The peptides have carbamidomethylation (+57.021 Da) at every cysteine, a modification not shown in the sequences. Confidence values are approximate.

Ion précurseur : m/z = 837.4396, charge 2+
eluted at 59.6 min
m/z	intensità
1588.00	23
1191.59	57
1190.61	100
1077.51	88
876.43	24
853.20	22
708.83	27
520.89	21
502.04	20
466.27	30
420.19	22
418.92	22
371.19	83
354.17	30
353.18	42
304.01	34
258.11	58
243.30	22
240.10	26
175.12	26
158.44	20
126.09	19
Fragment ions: 175.12 -> y1+; 876.43 -> y7+; 1077.51 -> y9+; 1190.61 -> y10+; 258.11 -> b2+; 371.19 -> b3+; 240.10 -> b2-H2O+; 353.18 -> b3-H2O+; 354.17 -> b3-NH3+; 466.27 -> b4-H2O+; 126.09 -> imm(K(ac)-NH3)
Candidate: QELILSNSEDK[Acetyl]SIR
Match confidence: strong
PTMs: acetylation on K11
Formula: C70H120N20O27
Precursor error: +0.9 ppm
Share of listed intensity explained: 64%
Bonds covered: 6 of 13
Protein: Coatomer subunit alpha (Copa, Q8CIE6)
Species: Mus musculus
Measured neutral mass: 1672.865 Da
Order taken from the database: Q1-E2, S6-N7, S8-I13

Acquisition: The sample analysed here came from Mus musculus. Experimental condition: strain: 3T3-L1; material: differentiating adipocyte cells; extract: acetyl-lysine peptide immunoaffinity enrichment. Enzyme used for proteolysis: trypsin. Mass spectrometer used: Q Exactive HF.